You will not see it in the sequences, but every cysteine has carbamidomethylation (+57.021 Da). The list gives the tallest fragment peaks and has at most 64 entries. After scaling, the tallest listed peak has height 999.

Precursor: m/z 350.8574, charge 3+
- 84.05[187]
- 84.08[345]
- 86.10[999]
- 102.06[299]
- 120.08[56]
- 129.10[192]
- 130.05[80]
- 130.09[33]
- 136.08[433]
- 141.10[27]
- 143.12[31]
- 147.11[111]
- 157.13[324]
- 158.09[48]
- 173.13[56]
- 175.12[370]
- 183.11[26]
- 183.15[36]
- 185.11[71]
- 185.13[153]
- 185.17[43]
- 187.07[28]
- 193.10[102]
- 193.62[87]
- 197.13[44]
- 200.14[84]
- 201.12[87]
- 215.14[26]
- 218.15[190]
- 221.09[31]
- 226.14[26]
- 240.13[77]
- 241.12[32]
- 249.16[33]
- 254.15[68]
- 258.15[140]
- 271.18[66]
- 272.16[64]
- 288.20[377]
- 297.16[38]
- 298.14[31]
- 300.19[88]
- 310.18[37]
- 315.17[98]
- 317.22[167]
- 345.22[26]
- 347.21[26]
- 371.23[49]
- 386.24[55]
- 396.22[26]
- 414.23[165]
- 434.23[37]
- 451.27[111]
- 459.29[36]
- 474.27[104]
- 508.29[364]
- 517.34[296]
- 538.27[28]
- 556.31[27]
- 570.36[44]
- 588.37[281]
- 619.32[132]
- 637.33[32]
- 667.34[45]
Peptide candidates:
- KEGVEGYIR, probability 99%
PTMs: none
Error: -0.2 ppm
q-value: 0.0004
Taxon: Sordaria macrospora
Measured neutral mass: 1049.550 Da
Order not shown by the fragments: K1-E2
Interpreted peaks: 84.05: immonium E-H2O, 84.08: immonium K-NH3, 86.10: immonium L/I, 102.06: immonium E, 136.08: immonium Y, 158.09: y1-NH3, 175.12: y1, 187.07: internal EG, 193.10: internal GY-CO, 221.09: internal GY, 226.14: y3++, 240.13: b2-H2O, 241.12: b2-NH3, 258.15: b2, 271.18: y2-NH3, 288.20: y2, 297.16: b3-H2O, 298.14: b3-NH3, 315.17: b3, 386.24: a4, 396.22: b4-H2O, 414.23: b4, 451.27: y3, 508.29: y4, 619.32: y5-H2O, 637.33: y5

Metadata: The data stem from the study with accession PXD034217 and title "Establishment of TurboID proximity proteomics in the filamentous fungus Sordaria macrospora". The sample is from Sordaria macrospora. Experimental condition: material: mycelium; medium: Sordaria Westergaard's medium with 50 nM biotin and 40 mg/L arginine; time: 4 days growth; treatment: biotin boost 10 µM, 30 min; extract: biotin affinity purification (Strep-Tactin). Proteins were digested with trypsin. Source instrument: Q Exactive HF. Fragments with a clear isotope pattern were recalculated as singly charged ions.